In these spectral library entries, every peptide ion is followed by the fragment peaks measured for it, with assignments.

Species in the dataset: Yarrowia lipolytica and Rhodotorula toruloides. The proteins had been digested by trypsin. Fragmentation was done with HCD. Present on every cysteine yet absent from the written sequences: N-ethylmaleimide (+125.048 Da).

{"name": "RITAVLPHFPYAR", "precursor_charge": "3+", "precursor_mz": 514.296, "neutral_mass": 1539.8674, "peak_list": [[110.070,7,"immonium H"],[115.086,2],[120.080,6,"immonium F"],[136.075,2,"immonium Y"],[141.101,3],[147.112,2],[166.060,3],[175.118,7,"y1"],[178.319,3],[183.148,2],[185.164,4,"int VL-28"],[201.122,2],[207.123,10,"int PH-28"],[213.158,3,"int VL"],[234.124,2],[235.118,18,"int PH"],[251.149,6],[253.638,3,"y4^2"],[272.173,7],[300.169,5],[327.173,2,"y5^2"],[327.717,9,"b6^2"],[350.219,4],[364.718,7],[376.244,9,"b7^2"],[382.187,3,"int PHF"],[395.702,11,"y6^2"],[400.135,3],[409.218,2,"y3"],[415.220,3],[430.714,2],[430.776,24],[435.223,2],[442.277,8,"b4"],[444.229,45,"y7^2"],[444.773,66,"b8^2"],[489.243,3,"y4-17"],[496.217,2],[499.285,2],[500.770,3,"y8^2"],[504.310,11],[505.256,3],[506.271,99,"y4"],[508.620,6,"prec-17^3"],[518.307,21,"b9^2"],[541.345,49,"b5"],[547.808,5],[557.788,2],[596.335,11],[626.433,17,"a6"],[636.338,2],[637.401,2,"b6-17"],[648.366,3,"b11^2"],[653.340,65,"y5"],[654.429,100,"b6"],[674.337,3],[683.895,2],[728.428,16],[751.482,6,"b7"],[790.398,27,"y6"],[815.468,6],[887.450,29,"y7"],[888.468,6],[997.554,2]]}
Probability correct: 99%

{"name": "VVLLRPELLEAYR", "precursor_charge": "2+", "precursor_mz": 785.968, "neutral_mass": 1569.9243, "peak_list": [[120.080,5],[136.074,18,"immonium Y"],[136.084,3],[136.832,3],[143.525,3],[158.091,8,"y1-17"],[163.726,4],[169.115,3],[171.148,22,"a2"],[175.118,40,"y1"],[178.321,16],[196.482,11],[196.503,7],[199.142,23,"b2"],[199.179,6,"int LL-28"],[215.138,6],[227.175,6,"int LL"],[249.123,7],[253.163,7],[312.227,18,"b3"],[321.153,14,"y2-17"],[332.159,8],[340.186,5,"int PEL"],[344.180,6],[366.249,10],[381.249,6],[392.188,5,"y3-17"],[409.217,43,"y3"],[495.765,6,"y8^2"],[540.296,5],[573.811,5,"y9^2"],[581.413,32,"b5"],[639.368,6],[651.348,5,"y5"],[655.327,7],[678.387,7,"y11-17^2"],[764.429,27,"y6"],[764.956,10],[768.443,8],[776.965,12,"prec-18^2"],[777.456,23,"prec-17^2"],[807.507,22,"b7"],[990.524,100,"y8"],[1033.668,11,"b9"],[1042.040,5],[1091.536,9],[1092.559,13],[1129.598,18,"y9-17"],[1134.726,6,"a10"],[1162.718,53,"b10"],[1233.759,25,"b11"],[1242.679,13,"y10-17"],[1355.774,19,"y11-17"],[1368.818,13,"a12"],[1396.816,33,"b12"],[1414.807,6]]}
Probability correct: 99%

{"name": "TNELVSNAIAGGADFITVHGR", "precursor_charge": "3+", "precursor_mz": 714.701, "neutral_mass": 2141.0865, "peak_list": [[120.080,4,"immonium F"],[129.065,5,"int AG"],[188.102,3,"a2"],[199.071,7,"b2-17"],[202.082,4,"int SN"],[216.097,40,"b2"],[232.140,11,"y2"],[243.133,4,"int EL"],[244.092,5,"int NE"],[273.119,19,"int SNA"],[299.171,4,"int NAI"],[317.144,3,"a3"],[328.113,9,"b3-17"],[345.140,54,"b3"],[357.176,8,"int NEL"],[358.207,3],[369.198,22,"y3"],[372.187,8,"int VSNA"],[386.203,8,"int SNAI"],[413.203,16],[430.229,5,"a4"],[440.214,6,"b4-18"],[441.197,15,"b4-17"],[457.241,4],[458.224,30,"b4"],[468.264,9,"y4"],[485.271,7],[529.297,4,"a5"],[536.780,6,"y10^2"],[539.282,5,"b5-18"],[540.267,5,"b5-17"],[556.301,3],[557.292,12,"b5"],[565.290,15,"y11^2"],[569.314,28,"y5"],[600.809,34,"y12^2"],[614.315,4],[657.350,25,"y13^2"],[682.397,13,"y6"],[692.869,18,"y14^2"],[708.699,4,"prec-18^3"],[709.023,5,"prec-17^3"],[749.890,18,"y15^2"],[758.363,3,"b7"],[784.398,6,"y16-18^2"],[793.406,100,"y16^2"],[812.380,4,"b8-17"],[829.449,20],[833.939,3,"y17-18^2"],[834.427,5,"y17-17^2"],[842.939,76,"y17^2"],[890.973,3,"y18-17^2"],[899.482,40,"y18^2"],[944.492,20,"y8"],[954.996,6,"y19-18^2"],[964.002,42,"y19^2"],[1015.525,8,"y9"],[1017.502,3],[1026.504,3],[1072.550,17,"y10"],[1129.570,65,"y11"],[1200.607,88,"y12"],[1313.684,17,"y13"],[1384.724,4,"y14"]]}
Probability correct: 99%

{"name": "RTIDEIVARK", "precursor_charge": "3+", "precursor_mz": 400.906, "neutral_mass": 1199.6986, "peak_list": [[129.102,15,"y1-18"],[130.049,2],[130.085,14,"y1-17"],[130.096,2],[147.112,25,"y1"],[157.108,2],[172.126,4],[175.118,2],[178.315,5],[197.128,3,"int TI-18"],[201.123,5,"int ID-28"],[215.139,3,"int TI"],[229.117,3,"int ID"],[237.162,15,"y4^2"],[245.076,3,"int DE"],[246.155,12],[258.156,5,"b2"],[260.196,5],[262.170,2],[293.705,7,"y5^2"],[303.214,2,"y2"],[327.213,6,"int VAR"],[341.700,3],[343.243,3,"a3"],[345.224,23],[349.220,5,"y6-18^2"],[357.224,3,"y3-17"],[358.160,2,"int IDE"],[371.240,12,"b3"],[374.250,42,"y3"],[388.267,2],[391.764,4],[392.257,3],[394.904,3,"prec-18^3"],[414.283,2],[440.297,12,"int IVAR"],[444.295,2],[456.294,2,"y4-17"],[458.307,3],[469.241,3,"b4-17"],[473.319,91,"y4"],[473.396,3],[486.266,55,"b4"],[497.320,6],[513.351,3],[523.334,13],[536.809,4],[541.344,30],[573.335,10],[582.402,2],[586.403,14,"y5"],[587.315,14,"a5"],[597.296,2,"b5-18"],[610.404,6],[615.308,100,"b5"],[626.433,22],[636.419,2],[654.428,28],[671.463,2],[672.441,3],[700.393,5,"a6"],[702.376,4],[715.445,4,"y6"],[728.391,23,"b6"]]}
Probability correct: 99%

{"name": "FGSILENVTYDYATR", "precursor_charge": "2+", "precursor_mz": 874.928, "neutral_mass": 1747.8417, "peak_list": [[120.080,7,"immonium F"],[136.837,3],[173.128,7,"int SI-28"],[175.118,6,"y1"],[178.312,8],[178.331,4],[199.180,4],[201.122,5,"int SI"],[205.096,13,"b2"],[230.150,4],[240.134,5],[243.133,4,"int LE"],[274.118,20,"b3-18"],[276.166,3,"y2"],[284.159,4],[292.129,27,"b3"],[331.165,4],[347.203,6,"y3"],[359.207,12],[371.228,7,"int GSIL"],[377.218,18,"a4"],[387.201,19,"b4-18"],[405.213,11,"b4"],[472.289,3],[473.273,4],[476.270,3],[490.301,12,"a5"],[500.283,8,"b5-18"],[510.267,22,"y4"],[516.243,6],[518.296,6,"b5"],[601.332,3],[625.294,14,"y5"],[629.330,4,"b6-18"],[647.344,3,"b6"],[744.350,4,"b7-17"],[761.382,5,"b7"],[765.874,5],[786.395,3],[787.407,5],[788.356,25,"y6"],[815.428,4],[825.405,5],[843.423,4,"b8-17"],[860.448,7,"b8"],[865.920,9,"prec-18^2"],[889.404,96,"y7"],[960.447,4],[988.471,31,"y8"],[999.529,3],[1085.489,3,"y9-17"],[1087.542,8],[1102.515,81,"y9"],[1213.562,6],[1214.536,5,"y10-17"],[1217.581,3],[1218.593,9],[1231.558,100,"y10"],[1304.613,7],[1305.622,16],[1344.272,3],[1344.640,83,"y11"],[1376.645,9],[1457.708,5]]}
Probability correct: 99%

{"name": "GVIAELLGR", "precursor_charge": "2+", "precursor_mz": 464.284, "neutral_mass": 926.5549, "peak_list": [[129.101,26,"a2"],[157.096,9,"b2"],[157.132,7,"int IA-28"],[175.118,3,"y1"],[185.127,10,"int IA"],[201.086,2,"int AE"],[215.112,1,"y2-17"],[225.158,4],[232.139,12,"y2"],[270.180,17,"b3"],[313.222,2,"a4"],[314.170,6,"int IAE"],[328.197,1,"y3-17"],[341.217,4,"b4"],[345.223,12,"y3"],[357.176,1],[386.238,8,"y7^2"],[427.253,2,"int IAEL"],[442.264,2,"a5"],[455.278,2,"prec-18^2"],[458.307,22,"y4"],[470.260,3,"b5"],[569.340,3,"y5-18"],[583.343,2,"b6"],[587.350,53,"y5"],[640.376,1,"y6-18"],[658.386,100,"y6"],[771.470,45,"y7"]]}
Probability correct: 99%